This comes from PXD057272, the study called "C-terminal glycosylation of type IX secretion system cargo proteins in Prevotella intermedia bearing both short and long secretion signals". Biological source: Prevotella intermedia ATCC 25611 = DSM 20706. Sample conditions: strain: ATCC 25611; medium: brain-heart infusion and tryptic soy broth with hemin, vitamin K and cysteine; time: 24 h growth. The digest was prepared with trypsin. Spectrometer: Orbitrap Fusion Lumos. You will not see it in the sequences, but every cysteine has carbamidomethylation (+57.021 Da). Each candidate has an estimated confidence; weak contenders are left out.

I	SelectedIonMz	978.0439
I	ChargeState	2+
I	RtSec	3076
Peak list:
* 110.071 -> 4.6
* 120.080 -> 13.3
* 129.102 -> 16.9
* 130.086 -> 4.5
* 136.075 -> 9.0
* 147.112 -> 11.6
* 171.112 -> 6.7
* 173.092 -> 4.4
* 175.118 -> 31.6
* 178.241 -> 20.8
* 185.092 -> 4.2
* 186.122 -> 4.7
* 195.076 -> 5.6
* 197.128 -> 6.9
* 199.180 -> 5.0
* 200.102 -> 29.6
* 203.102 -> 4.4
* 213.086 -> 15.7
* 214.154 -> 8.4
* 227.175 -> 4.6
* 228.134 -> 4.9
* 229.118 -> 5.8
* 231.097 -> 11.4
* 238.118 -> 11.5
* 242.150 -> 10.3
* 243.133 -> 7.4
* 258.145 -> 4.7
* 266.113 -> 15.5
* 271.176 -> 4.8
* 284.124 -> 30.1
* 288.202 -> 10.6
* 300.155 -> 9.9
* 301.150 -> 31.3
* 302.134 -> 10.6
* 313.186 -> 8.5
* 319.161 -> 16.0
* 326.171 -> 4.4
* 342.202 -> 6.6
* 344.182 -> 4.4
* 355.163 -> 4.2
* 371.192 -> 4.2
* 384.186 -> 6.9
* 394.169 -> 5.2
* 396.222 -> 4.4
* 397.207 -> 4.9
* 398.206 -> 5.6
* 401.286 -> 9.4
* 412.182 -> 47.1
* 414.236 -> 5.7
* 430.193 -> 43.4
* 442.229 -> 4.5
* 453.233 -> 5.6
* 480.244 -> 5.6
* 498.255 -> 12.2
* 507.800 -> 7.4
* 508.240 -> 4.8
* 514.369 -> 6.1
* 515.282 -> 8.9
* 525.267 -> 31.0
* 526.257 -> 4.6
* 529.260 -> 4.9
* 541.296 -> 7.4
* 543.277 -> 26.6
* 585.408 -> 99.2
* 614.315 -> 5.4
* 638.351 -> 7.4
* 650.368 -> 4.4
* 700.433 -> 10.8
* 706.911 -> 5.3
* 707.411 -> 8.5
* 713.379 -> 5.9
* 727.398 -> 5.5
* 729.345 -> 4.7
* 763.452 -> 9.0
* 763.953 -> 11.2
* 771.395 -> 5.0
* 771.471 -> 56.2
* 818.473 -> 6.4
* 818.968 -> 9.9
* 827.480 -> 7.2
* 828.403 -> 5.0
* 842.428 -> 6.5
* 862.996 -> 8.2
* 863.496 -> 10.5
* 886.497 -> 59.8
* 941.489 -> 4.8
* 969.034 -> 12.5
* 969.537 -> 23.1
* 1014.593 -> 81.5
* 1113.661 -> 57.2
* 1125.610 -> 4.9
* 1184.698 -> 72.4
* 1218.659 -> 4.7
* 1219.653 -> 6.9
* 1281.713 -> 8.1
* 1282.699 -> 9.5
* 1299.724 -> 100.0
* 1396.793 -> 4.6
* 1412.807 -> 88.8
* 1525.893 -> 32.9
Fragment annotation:
- 175.118: y1 +R
- 288.202: y2 +I
- 401.286: y3 +I
- 514.369: y4 +L
- 585.408: y5 +A
- 700.433: y6 +D
- 771.471: y7 +A
- 886.497: y8 +D
- 1014.593: y9 +K
- 507.800: y9²⁺
- 1113.661: y10 +V
- 1184.698: y11 +A
- 1299.724: y12 +D
- 650.368: y12²⁺
- 1412.807: y13 +L
- 706.911: y13²⁺
- 1525.893: y14 +L
- 763.452: y14²⁺
- 827.480: y15²⁺ +Q
- 862.996: y16²⁺ +A
- 231.097: b2 +ET
- 302.134: b3 +A
- 430.193: b4 +Q
- 543.277: b5 +L
- 842.428: b8 +LDA
- 941.489: b9 +V
- 271.176: y2-NH3
- 1281.713: y12-H2O
- 1282.699: y12-NH3
- 818.473: y15-H2O²⁺
- 818.968: y15-NH3²⁺
- 213.086: b2-H2O
- 284.124: b3-H2O
- 412.182: b4-H2O
- 525.267: b5-H2O
- 638.351: b6-H2O
- 203.102: a2
- 515.282: a5
- 969.034: parent-H2O²⁺
- 969.537: parent-NH3²⁺
- 171.112: int. AV
- 173.092: int. TA
- 199.180: int. LL-CO
- 200.102: int. AQ
- 214.154: int. QL-CO
- 227.175: int. LL
- 229.118: int. LD
- 242.150: int. QL
- 300.155: int. LDA
- 301.150: int. TAQ
- 313.186: int. AQL
- 342.202: int. LLD
- 371.192: int. ADAL
- 414.236: int. TAQL
- 707.411: y13²⁺ isotope
- 763.953: y14²⁺ isotope
- 863.496: y16²⁺ isotope
Likeliest peptide: ETAQLLDAVKDADALIIR
Certainty: confident, 99%
Mods: none; Chemical formula: C85H147N23O29; Monoisotopic mass: 1954.0735 Da; Explained intensity: 80%; Backbone bonds with an ion: 16 of 17; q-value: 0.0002; Measured neutral mass: 1954.073 Da; Order taken from the database: E1-T2